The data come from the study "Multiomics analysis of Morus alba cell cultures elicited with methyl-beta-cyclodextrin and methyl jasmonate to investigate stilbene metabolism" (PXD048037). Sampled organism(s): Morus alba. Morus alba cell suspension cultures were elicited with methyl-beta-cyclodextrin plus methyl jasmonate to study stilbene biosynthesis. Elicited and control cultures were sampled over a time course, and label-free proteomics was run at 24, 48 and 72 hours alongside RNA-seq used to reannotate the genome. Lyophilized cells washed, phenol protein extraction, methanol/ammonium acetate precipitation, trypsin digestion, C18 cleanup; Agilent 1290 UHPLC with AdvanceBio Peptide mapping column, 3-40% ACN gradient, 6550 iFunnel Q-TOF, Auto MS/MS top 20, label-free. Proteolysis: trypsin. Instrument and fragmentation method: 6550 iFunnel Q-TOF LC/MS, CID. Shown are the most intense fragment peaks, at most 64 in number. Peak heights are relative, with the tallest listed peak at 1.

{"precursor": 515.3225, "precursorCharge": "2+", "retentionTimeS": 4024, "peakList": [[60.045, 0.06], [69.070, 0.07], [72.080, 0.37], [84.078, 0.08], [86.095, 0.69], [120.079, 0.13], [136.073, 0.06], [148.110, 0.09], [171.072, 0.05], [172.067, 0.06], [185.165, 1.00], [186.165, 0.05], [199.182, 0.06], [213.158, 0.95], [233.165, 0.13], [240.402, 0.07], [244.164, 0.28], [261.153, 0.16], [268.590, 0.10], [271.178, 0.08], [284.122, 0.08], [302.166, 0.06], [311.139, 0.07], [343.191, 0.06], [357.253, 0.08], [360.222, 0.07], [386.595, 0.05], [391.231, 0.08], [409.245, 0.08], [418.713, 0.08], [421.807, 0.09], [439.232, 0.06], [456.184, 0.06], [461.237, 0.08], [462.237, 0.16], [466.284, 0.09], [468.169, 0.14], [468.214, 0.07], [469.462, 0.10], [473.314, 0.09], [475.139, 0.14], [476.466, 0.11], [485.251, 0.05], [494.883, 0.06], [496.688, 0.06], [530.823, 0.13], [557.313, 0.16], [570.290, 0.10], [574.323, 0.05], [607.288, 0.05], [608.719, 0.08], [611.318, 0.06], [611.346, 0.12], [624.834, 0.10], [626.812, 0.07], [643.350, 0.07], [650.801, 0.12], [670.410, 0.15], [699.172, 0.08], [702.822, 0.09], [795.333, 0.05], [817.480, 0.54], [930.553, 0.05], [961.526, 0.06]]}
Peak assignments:
| m/z | ion |
|---|---|
| 185.17 | a2 |
| 213.16 | b2 |
| 86.10 | imm L/I |
| 817.48 | y7 |
| 72.08 | imm V |
| 244.16 | y2 |
| 670.41 | y6 |
| 120.08 | imm F |
| 473.31 | b4 |
| 357.25 | y3 |
| 461.24 | int FIEA |
| 409.25 | y7++ |
| 360.22 | b3 |
| 930.55 | y8 |
Best match: VIFIEAIPK
Match probability: 0.98
Other possibilities: nothing close
Modified residues: none; Molecular formula: C51H84N10O12; Theoretical neutral mass: 1028.6270 Da; Precursor error: +3.3 ppm; Intensity explained: 52%; Protein match: 4-coumarate--CoA ligase (L484_001358, W9SE26); Residues: 517-525; Order taken from the database: E5-A6, P8-K9